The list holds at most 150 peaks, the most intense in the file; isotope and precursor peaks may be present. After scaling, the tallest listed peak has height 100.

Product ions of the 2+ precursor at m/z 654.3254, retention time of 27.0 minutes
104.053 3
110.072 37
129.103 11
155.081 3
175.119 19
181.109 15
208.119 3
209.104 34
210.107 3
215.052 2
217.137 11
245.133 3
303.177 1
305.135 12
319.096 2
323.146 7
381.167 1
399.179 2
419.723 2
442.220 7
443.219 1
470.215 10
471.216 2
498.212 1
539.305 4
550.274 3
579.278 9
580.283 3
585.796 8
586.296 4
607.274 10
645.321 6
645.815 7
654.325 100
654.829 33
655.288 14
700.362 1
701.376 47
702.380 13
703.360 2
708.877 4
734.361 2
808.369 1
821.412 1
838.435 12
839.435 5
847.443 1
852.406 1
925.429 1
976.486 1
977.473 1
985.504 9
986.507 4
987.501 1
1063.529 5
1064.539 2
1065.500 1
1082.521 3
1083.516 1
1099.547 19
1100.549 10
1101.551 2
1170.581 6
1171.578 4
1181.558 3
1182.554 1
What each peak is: 175.119 -> y1 +R; 303.177 -> y2 +Q; 701.376 -> y6; 838.435 -> y7 +H; 419.723 -> y7 2+; 985.504 -> y8 +F; 1099.547 -> y9 +N; 550.274 -> y9 2+; 1170.581 -> y10 +A; 585.796 -> y10 2+; 209.104 -> b2 +HA; 323.146 -> b3 +N; 470.215 -> b4 +F; 607.274 -> b5 +H; 821.412 -> y7-NH3; 1082.521 -> y9-NH3; 305.135 -> b3-H2O; 181.109 -> a2; 442.220 -> a4; 579.278 -> a5; 645.321 -> precursor-H2O 2+; 645.815 -> precursor-NH3 2+; 654.325 -> precursor 2+; 155.081 -> int(PG); 217.137 -> int(ML-CO); 245.133 -> int(ML); 399.179 -> int(NFH); 104.053 -> M immonium; 110.072 -> H immonium; 210.107 -> b2 13C; 443.219 -> a4 13C; 471.216 -> b4 13C; 580.283 -> a5 13C; 586.296 -> y10 2+ 13C; 654.829 -> precursor 2+ 13C; 702.380 -> y6 13C; 839.435 -> y7 13C; 986.507 -> y8 13C; 1083.516 -> y9-NH3 13C; 1100.549 -> y9 13C; 1101.551 -> y9 13C2; 1171.578 -> y10 13C
What it could be:
1. HANFHPGMLQR (very high, 99%)
Formula: C57H86N20O14S | Precursor error: +0.7 ppm | Matched intensity: 88% | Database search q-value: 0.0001 | Species: Mus musculus | Order not fixed by the main ion series: P6-L9

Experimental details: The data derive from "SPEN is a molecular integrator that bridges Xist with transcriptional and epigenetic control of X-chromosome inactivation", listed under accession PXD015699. Material from Mus musculus was analysed. Digestion: trypsin. Mass spectrometer: Q Exactive HF-X. Fragmentation method: HCD.